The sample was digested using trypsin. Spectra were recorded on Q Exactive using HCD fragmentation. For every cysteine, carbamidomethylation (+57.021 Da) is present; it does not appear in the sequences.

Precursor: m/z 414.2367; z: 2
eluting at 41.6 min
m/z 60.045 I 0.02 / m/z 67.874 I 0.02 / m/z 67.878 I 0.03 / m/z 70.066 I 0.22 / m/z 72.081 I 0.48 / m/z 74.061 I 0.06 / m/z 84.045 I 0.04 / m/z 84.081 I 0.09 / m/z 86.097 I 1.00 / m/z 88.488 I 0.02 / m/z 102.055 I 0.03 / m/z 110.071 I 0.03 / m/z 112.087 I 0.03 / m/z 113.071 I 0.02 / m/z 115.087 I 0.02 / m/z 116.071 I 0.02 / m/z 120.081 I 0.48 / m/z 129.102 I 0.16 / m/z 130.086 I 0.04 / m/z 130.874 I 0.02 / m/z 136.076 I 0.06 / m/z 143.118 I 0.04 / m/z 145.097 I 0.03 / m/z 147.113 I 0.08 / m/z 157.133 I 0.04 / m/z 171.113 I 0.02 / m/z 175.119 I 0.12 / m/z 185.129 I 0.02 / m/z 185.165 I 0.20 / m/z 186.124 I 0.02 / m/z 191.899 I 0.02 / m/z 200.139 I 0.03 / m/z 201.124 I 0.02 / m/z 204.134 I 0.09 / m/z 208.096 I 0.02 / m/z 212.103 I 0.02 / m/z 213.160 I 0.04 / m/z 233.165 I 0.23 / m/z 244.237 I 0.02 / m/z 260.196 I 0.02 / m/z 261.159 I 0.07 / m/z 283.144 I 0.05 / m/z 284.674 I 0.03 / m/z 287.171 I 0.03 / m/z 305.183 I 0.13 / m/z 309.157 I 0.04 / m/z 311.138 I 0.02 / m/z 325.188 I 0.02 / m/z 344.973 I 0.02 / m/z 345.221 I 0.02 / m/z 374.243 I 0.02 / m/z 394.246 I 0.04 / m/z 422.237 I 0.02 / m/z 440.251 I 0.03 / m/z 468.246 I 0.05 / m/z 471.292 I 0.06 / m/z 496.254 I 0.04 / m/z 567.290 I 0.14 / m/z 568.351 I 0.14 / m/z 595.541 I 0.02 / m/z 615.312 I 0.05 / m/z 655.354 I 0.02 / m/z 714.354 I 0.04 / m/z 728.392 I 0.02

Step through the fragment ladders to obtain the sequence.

The precursor is at m/z 414.2367, its charge is 2+, and its neutral mass is 826.459 Da.

The y series goes from the C-terminus, and its starting value is water plus a proton (19.018):
y1 147.113: +128.095 = K
y2 204.134: +57.021 = G
y3 305.183: +101.049 = T
y4 468.246: +163.063 = Y
y5 615.312: +147.066 = F
y6 728.392: +113.080 = L/I
The last y ion falls 99.07 short of MH+, which corresponds to V

Record: peptide VLFYTGK, matched; mass 826.459 Da, calculated. These steps cannot tell L from I.

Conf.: confident
Peak labels:
72.081: imm. V
74.061: imm. T
84.081: imm. K-17
86.097: imm. L/I
120.081: imm. F
129.102: y1-18
130.086: y1-17
136.076: imm. Y
147.113: y1
185.165: a2
186.124: y2-18
204.134: y2
213.160: b2
233.165: internal LF-28
261.159: internal LF
283.144: internal FY-28
287.171: y3-18
305.183: y3
311.138: internal FY
468.246: y4
615.312: y5
728.392: y6